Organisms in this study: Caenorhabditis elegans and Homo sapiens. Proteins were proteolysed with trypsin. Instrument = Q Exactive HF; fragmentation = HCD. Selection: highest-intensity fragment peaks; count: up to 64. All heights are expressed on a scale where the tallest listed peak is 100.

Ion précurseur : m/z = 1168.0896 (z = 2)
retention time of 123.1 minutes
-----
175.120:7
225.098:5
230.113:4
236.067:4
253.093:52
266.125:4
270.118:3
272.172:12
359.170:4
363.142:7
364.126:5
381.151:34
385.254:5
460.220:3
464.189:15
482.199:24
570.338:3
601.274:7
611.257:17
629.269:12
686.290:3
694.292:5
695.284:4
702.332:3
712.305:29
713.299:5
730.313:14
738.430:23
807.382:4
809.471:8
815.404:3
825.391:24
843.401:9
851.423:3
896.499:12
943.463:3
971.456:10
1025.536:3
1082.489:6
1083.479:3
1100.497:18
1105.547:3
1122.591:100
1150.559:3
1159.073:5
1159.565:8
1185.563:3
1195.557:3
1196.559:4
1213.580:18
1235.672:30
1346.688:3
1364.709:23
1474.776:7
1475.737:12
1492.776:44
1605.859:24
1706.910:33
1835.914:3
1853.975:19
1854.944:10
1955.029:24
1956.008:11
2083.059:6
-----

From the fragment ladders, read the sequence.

Converting the precursor at m/z 1168.0896 (2+) to neutral mass gives 2334.165 Da.

y series from the C-terminal end, starting value H2O + H+ (19.018):
y1 175.120: +156.102 = R
y2 272.172: +97.052 = P
y3 385.254: +113.082 = L/I
y5 570.338: +185.084 = a gap (could be A + N, or G + Q, in either order)
y7 738.430: +168.092 = a gap (could be A + P, in either order)
y8 809.471: +71.041 = A
y9 896.499: +87.028 = S
y10 1025.536: +129.037 = E
y11 1122.591: +97.055 = P
y12 1235.672: +113.081 = L/I
y13 1364.709: +129.037 = E
y14 1492.776: +128.067 = Q
y15 1605.859: +113.083 = L/I
y16 1706.910: +101.051 = T
y17 1853.975: +147.065 = F
y18 1955.029: +101.054 = T
MH+ exceeds the last y ion by 380.14, corresponding to an unassigned stretch

b fragments, read from the N-terminus, starting with one proton (1.007):
b2 253.093: +252.086 = a gap (could be D + H, in either order)
b3 381.151: +128.058 = Q
b4 482.199: +101.048 = T
b5 629.269: +147.070 = F
b6 730.313: +101.044 = T
b7 843.401: +113.088 = L/I
b8 971.456: +128.055 = Q
b9 1100.497: +129.041 = E
b10 1213.580: +113.083 = L/I

These singly charged ions give only part of the sequence: {252.086}QTFTLQELPESA{168.092}{185.084}LPR. Read L as L or I.

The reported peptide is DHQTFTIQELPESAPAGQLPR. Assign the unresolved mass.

252.086 = DH (calculated 252.086)
168.092 = PA (calculated 168.090)
185.084 = GQ (calculated 185.080)
Its calculated mass is 2334.160 Da, and the precursor gives 2334.165.

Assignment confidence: very high, 99%
Peak identities: 175.120: y1, 225.098: a2, 230.113: int QT, 253.093: b2, 266.125: int HQ, 272.172: y2, 363.142: b3-H2O, 364.126: b3-NH3, 381.151: b3, 385.254: y3, 464.189: b4-H2O, 482.199: b4, 570.338: y5, 601.274: a5, 611.257: b5-H2O, 629.269: b5, 712.305: b6-H2O, 713.299: b6-NH3, 730.313: b6, 738.430: y7, 809.471: y8, 815.404: a7, 825.391: b7-H2O, 843.401: b7, 896.499: y9, 943.463: a8, 971.456: b8, 1025.536: y10, 1082.489: b9-H2O, 1083.479: b9-NH3, 1100.497: b9, 1105.547: y11-NH3, 1122.591: y11, 1159.073: precursor-H2O(2+), 1159.565: precursor-NH3(2+), 1195.557: b10-H2O, 1196.559: b10-NH3, 1213.580: b10, 1235.672: y12, 1346.688: y13-H2O, 1364.709: y13, 1474.776: y14-H2O, 1475.737: y14-NH3, 1492.776: y14, 1605.859: y15, 1706.910: y16, 1853.975: y17, 1955.029: y18, 2083.059: y19